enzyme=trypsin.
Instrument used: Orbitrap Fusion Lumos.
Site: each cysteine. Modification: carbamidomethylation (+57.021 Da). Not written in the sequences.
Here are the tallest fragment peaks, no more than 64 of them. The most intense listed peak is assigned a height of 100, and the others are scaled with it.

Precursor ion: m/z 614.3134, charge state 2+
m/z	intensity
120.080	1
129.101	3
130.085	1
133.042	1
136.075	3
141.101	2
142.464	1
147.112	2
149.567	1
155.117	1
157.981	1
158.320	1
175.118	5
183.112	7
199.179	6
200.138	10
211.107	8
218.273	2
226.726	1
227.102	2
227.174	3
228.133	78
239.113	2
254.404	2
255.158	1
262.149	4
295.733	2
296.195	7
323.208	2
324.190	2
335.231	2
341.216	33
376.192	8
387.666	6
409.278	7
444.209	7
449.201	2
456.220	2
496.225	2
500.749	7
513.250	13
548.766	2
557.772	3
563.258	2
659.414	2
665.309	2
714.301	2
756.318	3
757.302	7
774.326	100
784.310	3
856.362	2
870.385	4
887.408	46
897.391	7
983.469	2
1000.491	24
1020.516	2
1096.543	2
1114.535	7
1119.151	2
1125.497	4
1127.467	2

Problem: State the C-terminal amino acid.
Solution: Arginine, symbol R.

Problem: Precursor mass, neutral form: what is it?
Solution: A neutral mass of 1226.612 Da follows from (m/z − 1.00728) × 2.

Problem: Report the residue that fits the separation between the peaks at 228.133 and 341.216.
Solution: Observed 113.083, residue mass 113.084, matched to leucine or isoleucine (L/I).

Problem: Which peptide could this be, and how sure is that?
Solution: LNLICTHNSR
Confidence in the match: high

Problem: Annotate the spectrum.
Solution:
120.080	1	none
129.101	3	none
130.085	1	none
133.042	1	imm(C(cam))
136.075	3	none
141.101	2	none
142.464	1	none
147.112	2	none
149.567	1	none
155.117	1	none
157.981	1	none
158.320	1	none
175.118	5	y1
183.112	7	none
199.179	6	int. LI-CO
200.138	10	a2
211.107	8	b2-NH3
218.273	2	none
226.726	1	none
227.102	2	none
227.174	3	int. LI
228.133	78	b2
239.113	2	int. TH
254.404	2	none
255.158	1	none
262.149	4	y2
295.733	2	none
296.195	7	none
323.208	2	b3-H2O
324.190	2	b3-NH3
335.231	2	none
341.216	33	b3
376.192	8	y3
387.666	6	y6^2
409.278	7	none
444.209	7	y7^2
449.201	2	none
456.220	2	none
496.225	2	y4-NH3
500.749	7	y8^2
513.250	13	y4
548.766	2	y9-H2O^2
557.772	3	y9^2
563.258	2	none
659.414	2	none
665.309	2	none
714.301	2	none
756.318	3	y6-H2O
757.302	7	y6-NH3
774.326	100	y6
784.310	3	none
856.362	2	none
870.385	4	y7-NH3
887.408	46	y7
897.391	7	none
983.469	2	y8-NH3
1000.491	24	y8
1020.516	2	none
1096.543	2	none
1114.535	7	y9
1119.151	2	none
1125.497	4	none
1127.467	2	none

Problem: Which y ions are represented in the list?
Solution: y1, y2, y3, y4, y6, y7, y8 and y9.

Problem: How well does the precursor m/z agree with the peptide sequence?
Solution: Using the theoretical m/z of 614.3168, one obtains an error of -5.5 ppm.

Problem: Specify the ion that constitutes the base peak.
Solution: m/z 774.326: y6, the last 6 residues (CTHNSR), charge 1+.